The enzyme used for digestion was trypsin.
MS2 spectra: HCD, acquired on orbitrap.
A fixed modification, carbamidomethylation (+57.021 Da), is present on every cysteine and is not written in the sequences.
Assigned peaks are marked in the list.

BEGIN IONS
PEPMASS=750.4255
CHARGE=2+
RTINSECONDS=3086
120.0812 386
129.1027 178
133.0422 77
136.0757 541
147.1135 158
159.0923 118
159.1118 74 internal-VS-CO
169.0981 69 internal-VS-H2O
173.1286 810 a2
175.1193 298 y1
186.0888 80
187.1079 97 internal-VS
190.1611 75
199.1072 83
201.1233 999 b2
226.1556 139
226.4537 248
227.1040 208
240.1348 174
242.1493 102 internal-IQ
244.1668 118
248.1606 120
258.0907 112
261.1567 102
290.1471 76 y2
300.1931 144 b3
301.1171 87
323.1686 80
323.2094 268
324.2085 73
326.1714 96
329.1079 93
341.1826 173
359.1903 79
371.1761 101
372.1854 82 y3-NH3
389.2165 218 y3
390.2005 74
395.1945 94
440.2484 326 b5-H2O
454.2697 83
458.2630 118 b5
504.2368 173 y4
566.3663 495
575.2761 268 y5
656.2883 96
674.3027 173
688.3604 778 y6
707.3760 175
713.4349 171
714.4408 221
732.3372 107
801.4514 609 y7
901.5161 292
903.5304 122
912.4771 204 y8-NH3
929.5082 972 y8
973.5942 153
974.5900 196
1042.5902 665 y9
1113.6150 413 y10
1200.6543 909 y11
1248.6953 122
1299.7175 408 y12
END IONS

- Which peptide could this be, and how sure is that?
  TVVSAIQIIADVDR
Estimated confidence: 99%

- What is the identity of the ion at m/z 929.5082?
  m/z 929.5082 is due to y8, that is, the last 8 residues (QIIADVDR), charge 1+.

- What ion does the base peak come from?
  mz=201.1233; ion=b2; description=the first 2 residues (TV), charge 1+